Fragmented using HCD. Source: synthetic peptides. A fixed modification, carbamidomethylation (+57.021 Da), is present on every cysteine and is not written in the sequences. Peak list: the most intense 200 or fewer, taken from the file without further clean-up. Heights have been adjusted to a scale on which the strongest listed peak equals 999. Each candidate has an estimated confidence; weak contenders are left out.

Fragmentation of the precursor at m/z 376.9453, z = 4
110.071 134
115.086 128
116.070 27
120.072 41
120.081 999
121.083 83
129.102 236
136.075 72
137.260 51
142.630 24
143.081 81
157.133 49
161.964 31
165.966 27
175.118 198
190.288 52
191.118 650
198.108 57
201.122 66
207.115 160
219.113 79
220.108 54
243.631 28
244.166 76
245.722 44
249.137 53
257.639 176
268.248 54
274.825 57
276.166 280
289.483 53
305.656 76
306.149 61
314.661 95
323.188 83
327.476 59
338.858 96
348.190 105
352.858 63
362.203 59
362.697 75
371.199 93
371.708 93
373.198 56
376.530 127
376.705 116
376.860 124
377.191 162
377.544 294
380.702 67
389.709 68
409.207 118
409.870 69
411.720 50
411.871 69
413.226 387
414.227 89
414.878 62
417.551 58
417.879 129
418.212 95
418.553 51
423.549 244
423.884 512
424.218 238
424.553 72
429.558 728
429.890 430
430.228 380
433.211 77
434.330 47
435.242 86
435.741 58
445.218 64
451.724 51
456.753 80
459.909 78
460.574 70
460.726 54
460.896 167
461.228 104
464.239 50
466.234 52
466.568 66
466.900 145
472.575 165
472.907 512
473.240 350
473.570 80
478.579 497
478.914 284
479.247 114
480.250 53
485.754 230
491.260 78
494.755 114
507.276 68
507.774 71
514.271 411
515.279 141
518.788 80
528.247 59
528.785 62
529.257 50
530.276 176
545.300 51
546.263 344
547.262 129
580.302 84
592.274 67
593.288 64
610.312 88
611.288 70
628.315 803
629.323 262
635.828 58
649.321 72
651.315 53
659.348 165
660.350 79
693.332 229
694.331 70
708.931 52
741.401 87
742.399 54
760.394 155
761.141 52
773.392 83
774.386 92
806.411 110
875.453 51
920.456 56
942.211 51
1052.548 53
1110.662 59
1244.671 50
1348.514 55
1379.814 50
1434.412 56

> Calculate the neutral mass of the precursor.
By the relation M = (m/z − 1.00728) × 4, M is 1503.752 Da.

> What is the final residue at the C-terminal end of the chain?
Arginine, R.

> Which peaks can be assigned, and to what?
175.118 y1 +R; 276.166 y2 +T; 413.226 y3 +H; 207.115 y3 2+; 514.271 y4 +T; 257.639 y4 2+; 628.315 y5 +N; 314.661 y5 2+; 741.401 y6 +L; 371.199 y6 2+; 429.558 y11 3+; 478.579 y12 3+ +F; 219.113 b2 +AF; 198.108 y3-H2O 2+; 610.312 y5-H2O; 611.288 y5-NH3; 305.656 y5-H2O 2+; 306.149 y5-NH3 2+; 362.203 y6-H2O 2+; 191.118 a2; 430.228 TLNT internal; 110.071 imm H; 120.081 imm F; 121.083 imm F iso1; 414.227 y3 iso1; 429.890 y11 3+ iso1; 478.914 y12 3+ iso1; 479.247 y12 3+ iso2; 515.279 y4 iso1; 629.323 y5 iso1; 742.399 y6 iso1

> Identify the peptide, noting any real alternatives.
{"AFNRSSTLNTHTR": 0.99}

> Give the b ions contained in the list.
b2.

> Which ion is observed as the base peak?
The identity of the m/z 120.081 peak is imm F: the immonium ion of phenylalanine.